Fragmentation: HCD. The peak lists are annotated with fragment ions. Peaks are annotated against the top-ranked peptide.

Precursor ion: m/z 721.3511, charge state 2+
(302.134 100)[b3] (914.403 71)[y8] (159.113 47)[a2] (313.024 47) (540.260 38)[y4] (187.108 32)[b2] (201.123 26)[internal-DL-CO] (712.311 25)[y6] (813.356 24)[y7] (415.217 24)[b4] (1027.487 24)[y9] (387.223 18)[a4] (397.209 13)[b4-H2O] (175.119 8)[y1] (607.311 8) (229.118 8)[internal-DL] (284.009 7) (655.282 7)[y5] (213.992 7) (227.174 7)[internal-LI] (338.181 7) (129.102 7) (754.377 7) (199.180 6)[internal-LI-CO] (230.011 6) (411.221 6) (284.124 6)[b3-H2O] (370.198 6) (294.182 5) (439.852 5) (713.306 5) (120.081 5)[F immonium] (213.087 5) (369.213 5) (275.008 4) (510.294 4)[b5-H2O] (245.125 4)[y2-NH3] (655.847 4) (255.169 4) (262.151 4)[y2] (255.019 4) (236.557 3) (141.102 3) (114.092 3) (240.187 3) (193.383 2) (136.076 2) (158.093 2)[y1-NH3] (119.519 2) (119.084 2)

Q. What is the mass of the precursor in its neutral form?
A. With 1.00728 as the proton mass, (m/z − 1.00728) × 2 = 1440.688 Da.

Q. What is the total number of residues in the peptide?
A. 13 residues.

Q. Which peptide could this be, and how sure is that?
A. SVDLITTGDFMSR
Posterior probability: 99%